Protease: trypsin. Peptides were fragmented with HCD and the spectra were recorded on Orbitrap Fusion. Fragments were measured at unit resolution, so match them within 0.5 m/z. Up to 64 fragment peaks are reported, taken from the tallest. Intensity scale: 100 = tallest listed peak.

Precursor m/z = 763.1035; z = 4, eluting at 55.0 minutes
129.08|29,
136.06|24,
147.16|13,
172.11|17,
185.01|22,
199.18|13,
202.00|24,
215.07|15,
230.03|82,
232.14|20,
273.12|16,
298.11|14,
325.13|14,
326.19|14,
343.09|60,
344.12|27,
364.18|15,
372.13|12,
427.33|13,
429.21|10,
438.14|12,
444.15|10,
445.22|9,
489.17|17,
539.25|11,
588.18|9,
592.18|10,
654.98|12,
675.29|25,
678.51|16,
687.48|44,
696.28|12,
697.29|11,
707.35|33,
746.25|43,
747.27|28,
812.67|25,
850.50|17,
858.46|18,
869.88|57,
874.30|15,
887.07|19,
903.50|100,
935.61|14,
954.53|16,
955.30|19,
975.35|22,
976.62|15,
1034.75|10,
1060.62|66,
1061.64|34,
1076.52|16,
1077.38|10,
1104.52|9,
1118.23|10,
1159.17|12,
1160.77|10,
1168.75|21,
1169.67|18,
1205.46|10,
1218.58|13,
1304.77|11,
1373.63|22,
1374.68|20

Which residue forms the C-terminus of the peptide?
R = arginine.

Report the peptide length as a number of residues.
27 residues long.

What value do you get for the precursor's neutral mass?
Subtract 1.00728 from the m/z and multiply the result by 4: 3048.385 Da.

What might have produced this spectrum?
NDITGNVTDPDHFSYPAETTQAWKEGR
Assignment confidence: 99%

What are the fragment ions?
y2 = 232.14, y4 = 489.17, y5 = 675.29, y6 = 746.25, y7 = 874.30, y8 = 975.35, y9 = 1076.52, y10 = 1205.46, y12 = 1373.63, y12^2+ = 687.48, y16^2+ = 954.53, y18^2+ = 1060.62, y18^3+ = 707.35, y19^2+ = 1118.23, y20^2+ = 1168.75, y22^3+ = 850.50, y24^3+ = 903.50, b2 = 230.03, b3 = 343.09, b4 = 444.15, y2-NH3 = 215.07, b3-H2O = 325.13, b7-H2O = 696.28, a2 = 202.00, y14^2+ or y21^3+ = 812.67, imm(Y) = 136.06, y9 isotope = 1077.38, y12 isotope = 1374.68

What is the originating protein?
NAD(P)H dehydrogenase [quinone] 1 (nqo1.L, A0A8J0UYD8), residues 58 to 84 (not unique: other genes encoding it, 1).

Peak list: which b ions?
b2, b3 and b4.